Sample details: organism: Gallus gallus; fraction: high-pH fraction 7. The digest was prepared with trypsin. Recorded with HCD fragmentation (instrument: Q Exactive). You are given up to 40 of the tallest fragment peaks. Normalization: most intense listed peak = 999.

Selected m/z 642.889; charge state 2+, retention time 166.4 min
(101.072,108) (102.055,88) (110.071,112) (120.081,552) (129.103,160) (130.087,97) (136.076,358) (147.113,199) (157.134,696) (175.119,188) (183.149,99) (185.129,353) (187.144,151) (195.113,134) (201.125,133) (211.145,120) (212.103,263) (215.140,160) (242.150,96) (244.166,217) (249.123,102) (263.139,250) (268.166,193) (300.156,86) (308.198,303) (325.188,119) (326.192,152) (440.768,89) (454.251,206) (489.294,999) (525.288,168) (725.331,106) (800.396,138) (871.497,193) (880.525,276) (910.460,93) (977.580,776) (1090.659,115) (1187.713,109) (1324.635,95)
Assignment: PPLPPVAPEVLR
Certainty: fairly high, 85%
Also possible: other (very low, 15%)
Theoretical neutral mass: 1283.7602 Da
Matched intensity: 37%
Bond coverage: 5 of 11
Neutral mass: 1283.763 Da
Peptide ends: one end was not made by the enzyme
Peak identities:
175.119: y1+
880.525: y8+
440.768: y8++
977.580: y9+
489.294: y9++
1090.659: y10+
1187.713: y11+
195.113: b2+
308.198: b3+
268.166: int(PVA)
102.055: immonium E